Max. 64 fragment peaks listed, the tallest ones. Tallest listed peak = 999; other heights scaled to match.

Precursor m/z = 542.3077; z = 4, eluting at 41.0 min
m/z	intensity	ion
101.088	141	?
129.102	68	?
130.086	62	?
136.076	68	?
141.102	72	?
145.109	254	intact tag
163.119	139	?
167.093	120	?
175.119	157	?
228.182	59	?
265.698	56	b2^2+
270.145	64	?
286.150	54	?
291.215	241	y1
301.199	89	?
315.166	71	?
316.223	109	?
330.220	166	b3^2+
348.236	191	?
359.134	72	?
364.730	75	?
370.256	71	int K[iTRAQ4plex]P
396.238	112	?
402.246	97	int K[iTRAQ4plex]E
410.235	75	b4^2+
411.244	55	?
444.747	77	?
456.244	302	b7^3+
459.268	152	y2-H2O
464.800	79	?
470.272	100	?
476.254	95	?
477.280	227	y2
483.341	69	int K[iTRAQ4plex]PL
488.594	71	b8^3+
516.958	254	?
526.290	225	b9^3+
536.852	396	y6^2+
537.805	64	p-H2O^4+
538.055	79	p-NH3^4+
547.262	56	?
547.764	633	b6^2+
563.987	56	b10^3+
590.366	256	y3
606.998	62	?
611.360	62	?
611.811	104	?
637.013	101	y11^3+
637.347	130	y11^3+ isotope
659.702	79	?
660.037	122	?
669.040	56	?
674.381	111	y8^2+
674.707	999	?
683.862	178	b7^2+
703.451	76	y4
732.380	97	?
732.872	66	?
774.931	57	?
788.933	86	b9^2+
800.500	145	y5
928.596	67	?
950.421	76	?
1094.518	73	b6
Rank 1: [iTRAQ4plex]-LK[iTRAQ4plex]EC[Carbamidomethyl]C[Carbamidomethyl]DK[iTRAQ4plex]PLLE[Carbamidomethyl]K[iTRAQ4plex]
Certainty: 0.90
Modifications: an iTRAQ 4-plex tag on the N-terminus, an iTRAQ 4-plex tag on K2, carbamidomethylation on C4, carbamidomethylation on C5, an iTRAQ 4-plex tag on K7, carbamidomethylation on E11 and an iTRAQ 4-plex tag on K12
Molecular formula: C83[13C]12H164N22[15N]4O26S2
Theoretical neutral mass: 2165.2036 Da
Precursor mass error: -0.9 ppm
Cleavages seen: 10 of 11
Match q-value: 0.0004
Protein match: Albumin (ALB, P02769)
Position in protein: 298-309
Protein's organism: Bos taurus
Measured neutral mass: 2165.202 Da
Order not fixed by the main ion series: C5-D6

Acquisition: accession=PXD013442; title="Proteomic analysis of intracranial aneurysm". Taxonomy: Homo sapiens. Pooled tissue disrupted in liquid nitrogen, lysed in 0.5% SDS/100 mM TEAB, BCA assay; serum pooled and depleted with MARS-14 column; iTRAQ labelling; LC-MS/MS on LTQ Orbitrap. Sample conditions: material: brain vessel tissue; groups in itraq mix: control and three intracranial aneurysm subgroups (pooled). The sample was digested using trypsin. Tandem mass spectra were obtained on LTQ Orbitrap by means of HCD fragmentation.